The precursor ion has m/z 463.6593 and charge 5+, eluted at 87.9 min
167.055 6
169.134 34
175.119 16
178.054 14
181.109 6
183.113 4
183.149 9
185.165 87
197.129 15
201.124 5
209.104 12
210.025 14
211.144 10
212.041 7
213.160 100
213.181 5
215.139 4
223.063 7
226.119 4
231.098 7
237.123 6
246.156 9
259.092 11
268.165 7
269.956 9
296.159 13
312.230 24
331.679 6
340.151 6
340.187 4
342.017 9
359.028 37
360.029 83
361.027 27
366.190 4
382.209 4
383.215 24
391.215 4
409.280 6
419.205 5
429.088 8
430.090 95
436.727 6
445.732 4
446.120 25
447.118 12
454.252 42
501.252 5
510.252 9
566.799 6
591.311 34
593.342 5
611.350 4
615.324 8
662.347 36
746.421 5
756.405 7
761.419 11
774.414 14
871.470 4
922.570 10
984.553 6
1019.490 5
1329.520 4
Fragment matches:
  175.119 y1 +R
  246.156 y2 +A
  383.215 y3 +H
  454.252 y4 +A
  591.311 y5 +H
  296.159 y5++
  662.347 y6 +A
  331.679 y6++
  761.419 y7 +V
  445.732 y8++ +E
  510.252 y9++ +E
  566.799 y10++ +L
  615.324 y11++ +P
  213.160 b2 +VI
  312.230 b3 +V
  409.280 b4 +P
  922.570 b9
  366.190 y3-NH3
  436.727 y8-H2O++
  501.252 y9-H2O++
  185.165 a2
  169.134 internal VP-CO
  181.109 internal AH-CO
  183.149 internal PL-CO
  197.129 internal VP
  209.104 internal AH
  211.144 internal PL
  231.098 internal EE-CO
  259.092 internal EE
  268.165 internal PVA
  340.187 internal PLE
  382.209 internal PVAN
  611.350 internal PVANKT
Hits:
1) VIVPVANKTYPLEEVAHAHAR 99%
Elemental formula: C105H168N30O29; Calculated monoisotopic mass: 2313.2593 Da; Share of listed intensity explained: 57%; Bonds covered: 15 of 20; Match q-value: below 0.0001; Species: Leishmania tarentolae; Precursor neutral mass: 2313.260 Da; Order not fixed by the main ion series: V1-I2, V5-T9

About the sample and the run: Species listed for the study: Leishmania tarentolae and Trypanosoma cruzi cruzi. Digested with trypsin. Instrument: Q Exactive (fragmentation by HCD).